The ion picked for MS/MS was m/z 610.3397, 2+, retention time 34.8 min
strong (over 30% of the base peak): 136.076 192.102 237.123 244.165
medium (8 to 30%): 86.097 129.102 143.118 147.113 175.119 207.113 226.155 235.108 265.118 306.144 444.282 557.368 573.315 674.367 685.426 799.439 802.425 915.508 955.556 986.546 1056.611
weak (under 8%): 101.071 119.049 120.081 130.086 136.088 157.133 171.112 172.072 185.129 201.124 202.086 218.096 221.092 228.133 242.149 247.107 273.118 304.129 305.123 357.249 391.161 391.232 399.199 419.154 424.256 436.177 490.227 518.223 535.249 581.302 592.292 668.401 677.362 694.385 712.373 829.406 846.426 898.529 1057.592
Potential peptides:
  YTGNVQISIPK (99%)
PTMs: none
Chemical formula: C55H90N14O17
Precursor mass error: +3.3 ppm
Share of listed intensity explained: 60%
Protein's organism: Psylliodes chrysocephalus
Measured neutral mass: 1218.665 Da
Specificity: one end was not made by the enzyme
Residues whose order the peaks leave open: none
Explained peaks:
- 136.076: imm Y
- 244.165: y2+
- 237.123: a2+
- 955.556: y9+
- 265.118: b2+
- 685.426: y6+
- 129.102: y1-H2O+
- 86.097: imm L/I
- 444.282: y4+
- 147.113: y1+
- 1056.611: y10+
- 226.155: y2-H2O+
- 557.368: y5+
- 304.129: b3-H2O+
- 242.149: internal QI
- 357.249: y3+
- 247.107: b2-H2O+
- 518.223: b5-NH3+
- 273.118: internal TGN
- 228.133: internal VQ
- 419.154: b4-NH3+
- 535.249: b5+
- 130.086: y1-NH3+
- 668.401: y6-NH3+
- 201.124: internal IS
- 436.177: b4+
- 898.529: y8+
- 101.071: imm Q
- 399.199: internal GNVQ
- 172.072: internal GN

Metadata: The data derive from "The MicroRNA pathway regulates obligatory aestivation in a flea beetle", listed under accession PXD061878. In terms of species, the sample is from Psylliodes chrysocephalus. The protein sample was treated with trypsin for digestion. MS/MS on Q Exactive, fragmentation by HCD.